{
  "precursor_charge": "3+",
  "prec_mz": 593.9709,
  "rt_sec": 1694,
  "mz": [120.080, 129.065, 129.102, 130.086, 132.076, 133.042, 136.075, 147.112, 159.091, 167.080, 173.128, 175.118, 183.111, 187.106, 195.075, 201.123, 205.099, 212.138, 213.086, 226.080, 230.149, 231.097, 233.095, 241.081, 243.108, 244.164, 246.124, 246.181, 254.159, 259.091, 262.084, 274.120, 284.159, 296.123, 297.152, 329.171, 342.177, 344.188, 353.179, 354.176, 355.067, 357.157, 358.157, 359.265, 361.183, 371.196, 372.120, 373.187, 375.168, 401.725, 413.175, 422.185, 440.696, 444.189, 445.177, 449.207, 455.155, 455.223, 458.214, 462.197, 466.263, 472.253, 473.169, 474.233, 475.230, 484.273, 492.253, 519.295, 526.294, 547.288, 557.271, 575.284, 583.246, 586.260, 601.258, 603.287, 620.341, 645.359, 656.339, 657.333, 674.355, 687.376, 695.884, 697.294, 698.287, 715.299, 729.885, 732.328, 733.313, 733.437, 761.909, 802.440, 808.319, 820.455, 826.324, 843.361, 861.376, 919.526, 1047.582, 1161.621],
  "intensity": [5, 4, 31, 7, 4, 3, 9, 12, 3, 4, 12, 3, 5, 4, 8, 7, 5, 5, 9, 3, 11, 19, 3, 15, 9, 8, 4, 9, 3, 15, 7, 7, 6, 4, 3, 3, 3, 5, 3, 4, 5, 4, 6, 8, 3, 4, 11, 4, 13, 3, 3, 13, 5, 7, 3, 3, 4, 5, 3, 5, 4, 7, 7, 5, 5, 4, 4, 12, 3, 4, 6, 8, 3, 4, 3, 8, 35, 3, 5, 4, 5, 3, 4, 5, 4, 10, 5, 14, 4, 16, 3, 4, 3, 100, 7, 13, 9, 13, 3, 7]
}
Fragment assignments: 147.112 (y1); 246.181 (y2); 359.265 (y3); 519.295 (y4); 620.341 (y5); 733.437 (y6); 820.455 (y7); 919.526 (y8); 1047.582 (y9); 1161.621 (y10); 645.359 (y11²⁺); 695.884 (y12²⁺); 259.091 (b2); 733.313 (b6); 861.376 (b7); 129.102 (y1-H2O); 130.086 (y1-NH3); 802.440 (y7-H2O); 401.725 (y7-H2O²⁺); 687.376 (y12-NH3²⁺); 241.081 (b2-H2O); 372.120 (b3-H2O); 473.169 (b4-H2O); 601.258 (b5-H2O); 715.299 (b6-H2O); 358.157 (b6-H2O²⁺); 843.361 (b7-H2O); 422.185 (b7-H2O²⁺); 231.097 (a2); 173.128 (int(SL-CO)); 183.111 (int(SL-H2O)); 187.106 (int(VS)); 201.123 (int(SL)); 205.099 (int(MT-CO)); 212.138 (int(TK-H2O)); 230.149 (int(TK)); 233.095 (int(MT)); 243.108 (int(NQ)); 246.124 (int(C[+57.0215]L-CO)); 262.084 (int(TC[+57.0215])); 274.120 (int(C[+57.0215]L)); 342.177 (int(NQV)); 344.188 (int(TKN)); 357.157 (int(LTC[+57.0215]-H2O)); 373.187 (int(C[+57.0215]LV)); 375.168 (int(LTC[+57.0215])); 462.197 (int(SLTC[+57.0215])); 472.253 (int(TKNQ)); 474.233 (int(TC[+57.0215]LV)); 475.230 (int(MTKN)); 133.042 (imm(C(cam)))
Top hit: EEMTKNQVSLTC[+57.0215]LVK - very strong
Matched intensity: 69% | Bonds covered: 13 of 14 | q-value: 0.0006

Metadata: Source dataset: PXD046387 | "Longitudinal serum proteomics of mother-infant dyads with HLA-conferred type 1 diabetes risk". Species sampled: Homo sapiens. Sample conditions: material: cord blood serum; clinical group: HLA-conferred type 1 diabetes risk; time: birth. Enzyme: trypsin. Instrument: Q Exactive HF (fragmentation by HCD).